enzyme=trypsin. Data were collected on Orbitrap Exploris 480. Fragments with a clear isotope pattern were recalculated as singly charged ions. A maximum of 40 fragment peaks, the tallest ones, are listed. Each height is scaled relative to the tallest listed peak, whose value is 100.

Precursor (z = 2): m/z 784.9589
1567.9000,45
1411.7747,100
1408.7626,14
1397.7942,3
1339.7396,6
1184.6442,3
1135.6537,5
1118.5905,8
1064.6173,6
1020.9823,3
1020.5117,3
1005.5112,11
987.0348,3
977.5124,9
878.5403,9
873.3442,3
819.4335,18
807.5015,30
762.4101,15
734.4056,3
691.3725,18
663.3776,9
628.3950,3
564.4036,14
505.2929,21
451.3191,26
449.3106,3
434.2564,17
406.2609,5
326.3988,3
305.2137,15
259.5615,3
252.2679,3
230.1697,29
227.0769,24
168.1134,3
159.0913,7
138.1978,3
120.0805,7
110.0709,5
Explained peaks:
y1 +K[+304.2071] 451.3191
y2 +L 564.4036
y4 +GW 807.5015
y5 +A 878.5403
y6 +W 1064.6173
y7 +A 1135.6537
b1 +[+304.2071]-E 434.2564
b2 +A 505.2929
b3 +W 691.3725
b4 +A 762.4101
b5 +G 819.4335
b6 +W 1005.5112
b7 +L 1118.5905
a1 406.2609
a3 663.3776
a6 977.5124
immonium W 159.0913
intact tag 305.2137
Match: [+304.2071]-EAWAGWLK[+304.2071] (prob. 0.99)
PTMs: a TMTpro tag on the N-terminus and a TMTpro tag on K8; Mass error: +1.6 ppm; Backbone bonds with an ion: 7 of 7; Residues the ladder does not order: none